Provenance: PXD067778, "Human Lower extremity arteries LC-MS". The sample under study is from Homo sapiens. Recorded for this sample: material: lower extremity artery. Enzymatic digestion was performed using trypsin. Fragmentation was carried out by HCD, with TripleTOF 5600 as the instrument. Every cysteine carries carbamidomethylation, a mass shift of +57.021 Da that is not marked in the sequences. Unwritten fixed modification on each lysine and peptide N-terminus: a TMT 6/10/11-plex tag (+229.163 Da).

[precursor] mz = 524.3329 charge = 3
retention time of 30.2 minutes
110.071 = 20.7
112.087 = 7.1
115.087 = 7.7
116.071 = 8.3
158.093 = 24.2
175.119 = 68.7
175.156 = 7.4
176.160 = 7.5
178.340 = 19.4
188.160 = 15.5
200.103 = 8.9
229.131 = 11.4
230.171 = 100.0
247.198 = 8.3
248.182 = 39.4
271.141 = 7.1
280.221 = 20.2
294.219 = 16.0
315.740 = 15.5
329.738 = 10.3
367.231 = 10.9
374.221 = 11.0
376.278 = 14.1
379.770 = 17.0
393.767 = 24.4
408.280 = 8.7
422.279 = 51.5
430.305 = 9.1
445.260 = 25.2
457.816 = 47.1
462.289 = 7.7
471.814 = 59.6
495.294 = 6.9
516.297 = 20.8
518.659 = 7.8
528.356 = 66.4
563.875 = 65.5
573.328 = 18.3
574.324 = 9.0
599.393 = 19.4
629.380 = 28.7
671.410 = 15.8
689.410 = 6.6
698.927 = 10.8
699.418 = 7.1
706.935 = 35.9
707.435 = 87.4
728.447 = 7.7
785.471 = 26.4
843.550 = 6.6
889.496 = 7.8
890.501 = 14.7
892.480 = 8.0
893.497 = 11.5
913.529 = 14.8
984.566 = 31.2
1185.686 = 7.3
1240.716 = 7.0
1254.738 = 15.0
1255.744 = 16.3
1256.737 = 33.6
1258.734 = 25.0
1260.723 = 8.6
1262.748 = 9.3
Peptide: KAQGVLAAQAR
P(correct): 0.99
Other candidates: none found
Modified residues: only the fixed ones
Calculated mass: 1569.9721 Da
Precursor mass error: +3.1 ppm
Explained intensity: 53%
Bond coverage: 9 of 10
Order not fixed by the main ion series: Q9-A10
Ion assignments: tag ion (230.171); y1 (175.119); b6^2 (528.356); b7^2 (563.875); b5^2 (471.814); b4^2 (422.279); y10 (984.566); y6 (629.380); y8 (785.471); y4 (445.260); b3^2 (393.767); y1-NH3 (158.093); y5 (516.297); b8^2 (599.393); b1^2 (294.219); y9 (913.529); y2-NH3 (229.131); y3 (374.221); b2^2 (329.738); internal AQ (200.103); precursor-NH3^3 (518.659); y7 (728.447); immonium R-NH3 (112.087); internal AAQ (271.141); b4 (843.550)